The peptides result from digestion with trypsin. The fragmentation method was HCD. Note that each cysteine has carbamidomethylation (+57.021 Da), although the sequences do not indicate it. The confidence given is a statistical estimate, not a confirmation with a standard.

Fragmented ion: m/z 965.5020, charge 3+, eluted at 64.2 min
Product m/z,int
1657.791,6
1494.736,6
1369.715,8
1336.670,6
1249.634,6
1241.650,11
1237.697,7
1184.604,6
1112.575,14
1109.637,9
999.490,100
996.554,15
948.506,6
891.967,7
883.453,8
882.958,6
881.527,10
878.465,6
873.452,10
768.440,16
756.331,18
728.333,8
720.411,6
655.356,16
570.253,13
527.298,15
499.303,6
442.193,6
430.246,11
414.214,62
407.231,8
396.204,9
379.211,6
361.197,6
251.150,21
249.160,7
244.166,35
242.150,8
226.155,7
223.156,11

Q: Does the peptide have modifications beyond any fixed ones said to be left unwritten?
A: No reportable modification.

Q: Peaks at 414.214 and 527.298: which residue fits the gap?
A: Gap 113.084: leucine or isoleucine (L/I), residue mass 113.084.

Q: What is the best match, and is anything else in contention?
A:
* YIHLQLIDIQYSASHIPQSEQWPK (very high, 99%)

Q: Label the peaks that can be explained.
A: 223.156 (internal IH-28); 226.155 (y2-18); 242.150 (internal LQ); 244.166 (y2); 249.160 (a2); 251.150 (internal IH); 379.211 (internal HLQ); 396.204 (b3-18); 414.214 (b3); 430.246 (y3); 442.193 (internal PQSE); 499.303 (a4); 527.298 (b4); 570.253 (internal PQSEQ); 655.356 (b5); 756.331 (internal PQSEQW); 768.440 (b6); 873.452 (y22^3); 881.527 (b7); 882.958 (b15-18^2); 883.453 (b15-17^2); 891.967 (b15^2); 948.506 (b16^2); 996.554 (b8); 999.490 (y8); 1109.637 (b9); 1112.575 (y9); 1184.604 (y20^2); 1237.697 (b10); 1249.634 (y10); 1336.670 (y11); 1494.736 (y13); 1657.791 (y14)